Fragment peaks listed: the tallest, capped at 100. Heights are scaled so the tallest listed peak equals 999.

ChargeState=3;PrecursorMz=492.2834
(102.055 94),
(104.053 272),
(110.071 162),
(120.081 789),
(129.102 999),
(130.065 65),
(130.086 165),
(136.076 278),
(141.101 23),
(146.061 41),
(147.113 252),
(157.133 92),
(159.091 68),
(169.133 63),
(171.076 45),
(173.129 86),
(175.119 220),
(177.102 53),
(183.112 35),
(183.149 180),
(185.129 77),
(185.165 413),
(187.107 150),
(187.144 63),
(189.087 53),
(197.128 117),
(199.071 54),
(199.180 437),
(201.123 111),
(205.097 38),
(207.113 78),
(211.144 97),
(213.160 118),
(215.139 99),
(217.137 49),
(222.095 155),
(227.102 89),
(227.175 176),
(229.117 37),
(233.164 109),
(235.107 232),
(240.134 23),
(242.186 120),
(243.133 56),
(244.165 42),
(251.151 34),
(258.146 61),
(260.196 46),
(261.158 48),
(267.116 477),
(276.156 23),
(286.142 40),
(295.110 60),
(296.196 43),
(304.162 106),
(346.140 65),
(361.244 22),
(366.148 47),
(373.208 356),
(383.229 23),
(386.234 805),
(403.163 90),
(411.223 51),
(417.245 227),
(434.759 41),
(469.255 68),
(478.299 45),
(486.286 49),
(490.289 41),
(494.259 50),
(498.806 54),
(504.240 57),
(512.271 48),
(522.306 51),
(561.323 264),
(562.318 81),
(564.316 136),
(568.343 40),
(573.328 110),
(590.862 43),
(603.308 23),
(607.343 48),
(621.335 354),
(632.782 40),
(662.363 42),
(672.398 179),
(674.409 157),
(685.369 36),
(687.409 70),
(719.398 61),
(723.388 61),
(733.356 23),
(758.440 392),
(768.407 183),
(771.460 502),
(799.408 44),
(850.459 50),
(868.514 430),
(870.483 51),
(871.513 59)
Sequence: MYALKPVVSLPEK (99%)
Chemical formula: C69H115N15O18S
Theoretical neutral mass: 1473.8265 Da
Explained intensity: 42%
Bonds covered: 11 of 12
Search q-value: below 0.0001
Protein: AIMP2 thioredoxin-like domain-containing protein (100121495, A0A7M7LKF4)
Species: Nasonia vitripennis
Measured neutral mass: 1473.828 Da
Residues the ladder does not order: M1-Y2
Fragment annotation:
- 147.11: y1
- 276.16: y2
- 373.21: y3
- 187.11: y3++
- 486.29: y4
- 573.33: y5
- 672.40: y6
- 771.46: y7
- 386.23: y7++
- 868.51: y8
- 434.76: y8++
- 498.81: y9++
- 590.86: y11++
- 295.11: b2
- 366.15: b3
- 304.16: b5++
- 129.10: y1-H2O
- 130.09: y1-NH3
- 258.15: y2-H2O
- 490.29: y9-NH3++
- 267.12: a2
- 296.20: internal PVV
- 383.23: internal PVVS
- 102.06: imm. E
- 104.05: imm. M
- 136.08: imm. Y

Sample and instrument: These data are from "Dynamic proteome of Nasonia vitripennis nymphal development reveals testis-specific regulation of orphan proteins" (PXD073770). Material from Nasonia vitripennis was analysed. The protein sample was treated with trypsin for digestion. Instrument: Q Exactive HF.